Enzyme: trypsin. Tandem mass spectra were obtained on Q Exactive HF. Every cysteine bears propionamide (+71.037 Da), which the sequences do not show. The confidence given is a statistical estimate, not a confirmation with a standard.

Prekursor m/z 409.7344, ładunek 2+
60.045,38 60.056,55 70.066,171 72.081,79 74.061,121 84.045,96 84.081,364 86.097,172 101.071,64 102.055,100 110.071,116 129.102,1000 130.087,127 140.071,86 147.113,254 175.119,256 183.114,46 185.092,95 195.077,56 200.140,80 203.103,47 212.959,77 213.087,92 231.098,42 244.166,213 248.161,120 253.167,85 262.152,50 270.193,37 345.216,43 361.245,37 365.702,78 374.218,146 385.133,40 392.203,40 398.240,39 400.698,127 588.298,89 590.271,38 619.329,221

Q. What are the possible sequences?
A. AKEEITK
Confidence: 98%

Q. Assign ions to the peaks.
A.
129.10  y1-H2O
84.08  K-NH3 immonium
147.11  y1
619.33  y5
86.10  L/I immonium
374.22  y6++
130.09  y1-NH3
74.06  T immonium
248.16  y2
102.06  E immonium
84.05  E-H2O immonium
200.14  b2
365.70  y6-NH3++
183.11  b2-NH3
361.25  y3

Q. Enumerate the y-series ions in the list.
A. y1, y2, y3, y5 and y6.

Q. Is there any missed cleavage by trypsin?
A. 1, namely after K2.

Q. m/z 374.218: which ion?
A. The signal at m/z 374.218 corresponds to y6++, namely the last 6 residues (KEEITK), charge 2+.